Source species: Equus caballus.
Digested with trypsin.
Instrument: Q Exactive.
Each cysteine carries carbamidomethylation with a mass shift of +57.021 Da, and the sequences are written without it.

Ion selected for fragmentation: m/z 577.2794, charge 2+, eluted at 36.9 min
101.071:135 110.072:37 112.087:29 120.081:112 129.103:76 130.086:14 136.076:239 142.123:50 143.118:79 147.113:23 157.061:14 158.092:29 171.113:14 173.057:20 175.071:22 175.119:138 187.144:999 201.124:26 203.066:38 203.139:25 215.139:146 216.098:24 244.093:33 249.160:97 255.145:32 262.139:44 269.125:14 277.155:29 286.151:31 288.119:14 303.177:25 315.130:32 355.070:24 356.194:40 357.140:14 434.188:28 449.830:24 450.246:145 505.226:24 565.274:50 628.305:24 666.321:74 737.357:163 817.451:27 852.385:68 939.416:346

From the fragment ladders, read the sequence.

The uncharged mass of the precursor at m/z 577.2794 (2+) is 1152.544 Da.

Starting from water plus a proton (19.018), the y series reads from the C-terminus:
y1 175.119: +156.101 = R
y2 303.177: +128.058 = Q
y3 450.246: +147.069 = F
y4 565.274: +115.028 = D
y5 666.321: +101.047 = T
y6 737.357: +71.036 = A
y7 852.385: +115.028 = D
y8 939.416: +87.031 = S
Delta (MH+ - last y): 214.14 = a gap (could be L/I + T, in either order)

Sequence with mass gaps: {214.14}SDATDFQR.

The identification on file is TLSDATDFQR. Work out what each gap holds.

The gap of 214.14 is TL, calculated 214.132.
The peptide's calculated mass is 1152.541 Da.

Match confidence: 0.99
Labelled peaks: 175.119 (y_1) | 303.177 (y_2) | 450.246 (y_3) | 565.274 (y_4) | 666.321 (y_5) | 737.357 (y_6) | 852.385 (y_7) | 939.416 (y_8) | 215.139 (b_2) | 158.092 (y_1-NH3) | 286.151 (y_2-NH3) | 187.144 (a_2) | 175.071 (int. SD-CO) | 201.124 (int. LS) | 203.066 (int. SD) | 288.119 (int. DAT) | 101.071 (immonium Q) | 112.087 (immonium R-NH3) | 120.081 (immonium F)